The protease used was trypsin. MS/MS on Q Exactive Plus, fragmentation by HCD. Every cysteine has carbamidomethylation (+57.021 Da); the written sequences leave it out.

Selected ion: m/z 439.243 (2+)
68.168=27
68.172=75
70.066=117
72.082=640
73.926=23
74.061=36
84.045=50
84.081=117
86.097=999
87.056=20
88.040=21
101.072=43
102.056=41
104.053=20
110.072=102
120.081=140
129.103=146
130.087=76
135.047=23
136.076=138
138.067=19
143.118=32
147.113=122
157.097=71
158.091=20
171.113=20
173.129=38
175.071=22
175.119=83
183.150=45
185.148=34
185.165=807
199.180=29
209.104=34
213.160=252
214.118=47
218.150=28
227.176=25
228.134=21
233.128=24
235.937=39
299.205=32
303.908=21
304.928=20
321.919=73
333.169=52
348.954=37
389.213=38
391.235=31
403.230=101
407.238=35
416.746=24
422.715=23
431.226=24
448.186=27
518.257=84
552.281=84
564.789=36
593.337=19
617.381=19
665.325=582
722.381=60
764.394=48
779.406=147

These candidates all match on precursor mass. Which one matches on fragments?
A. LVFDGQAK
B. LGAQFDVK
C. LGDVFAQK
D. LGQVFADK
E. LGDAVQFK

Final answer: A, LVFDGQAK. b and y ion matches: 8 for A, 3 for B, 3 for C, 3 for D and 3 for E.

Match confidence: secure
Annotated peaks: 72.082 [imm. V], 84.045 [imm. Q-NH3], 84.081 [imm. K-NH3], 86.097 [imm. L/I], 88.040 [imm. D], 101.072 [imm. Q], 120.081 [imm. F], 129.103 [y1-H2O], 130.087 [y1-NH3], 147.113 [y1], 185.165 [a2], 213.160 [b2], 218.150 [y2], 333.169 [y6++], 403.230 [y4], 448.186 [FDGQ internal], 518.257 [y5], 665.325 [y6], 764.394 [y7]